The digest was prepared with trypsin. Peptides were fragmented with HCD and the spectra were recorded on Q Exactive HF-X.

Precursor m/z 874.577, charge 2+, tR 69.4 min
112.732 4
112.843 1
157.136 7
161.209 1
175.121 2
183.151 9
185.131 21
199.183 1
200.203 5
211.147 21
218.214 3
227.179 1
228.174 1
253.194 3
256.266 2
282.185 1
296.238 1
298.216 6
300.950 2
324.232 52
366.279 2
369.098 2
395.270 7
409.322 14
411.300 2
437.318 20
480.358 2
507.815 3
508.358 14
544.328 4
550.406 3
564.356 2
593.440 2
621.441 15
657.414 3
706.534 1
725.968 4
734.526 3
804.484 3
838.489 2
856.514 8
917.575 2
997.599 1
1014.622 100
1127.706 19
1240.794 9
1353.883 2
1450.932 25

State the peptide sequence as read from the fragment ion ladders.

The uncharged mass of the precursor at m/z 874.577 (2+) is 1747.139 Da.

y-ion series, C-terminus onward, starting at 19.018 (water plus a proton):
y1 175.121: +156.103 = R
y 544.328: +369.207 = a gap, left open
y 657.414: +113.086 = L/I
y 804.484: +147.070 = F
y 917.575: +113.091 = L/I
y 1014.622: +97.047 = P
y 1127.706: +113.084 = L/I
y 1240.794: +113.088 = L/I
y 1353.883: +113.089 = L/I
y 1450.932: +97.049 = P
Subtracting the last y ion from MH+: 297.21 = a gap, left open

Series: b; read from: N-terminus; start: a proton (1.007):
b2 185.131: +184.124 = a gap that could be A + L/I
b3 298.216: +113.085 = L/I
b4 395.270: +97.054 = P
b5 508.358: +113.088 = L/I
b6 621.441: +113.083 = L/I
b7 734.526: +113.085 = L/I

The steps fix [gap 184.124]LPLLLPLFL[gap 369.207]R, where a mass stands for residues that they leave open. L is written for L/I.

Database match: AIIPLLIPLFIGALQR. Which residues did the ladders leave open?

Gap 184.124 -> AI (184.121)
Gap 369.207 -> GALQ (369.201)
Calculated mass 1747.112 Da; observed 1747.139 Da.

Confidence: 0.99
Peak labels: {"y1": 175.121, "y5": 544.328, "y6": 657.414, "y7": 804.484, "y8": 917.575, "y9": 1014.622, "y9^2": 507.815, "y10": 1127.706, "y10^2": 564.356, "y11": 1240.794, "y12": 1353.883, "y13": 1450.932, "y13^2": 725.968, "b2": 185.131, "b3": 298.216, "b4": 395.270, "b5": 508.358, "b6": 621.441, "b7": 734.526, "y9-NH3": 997.599, "a2": 157.136, "a5": 480.358, "a7": 706.534, "IP-CO internal": 183.151, "II-CO internal": 199.183, "IP internal": 211.147, "II internal": 227.179, "IIP internal": 324.232, "IIPL internal": 437.318}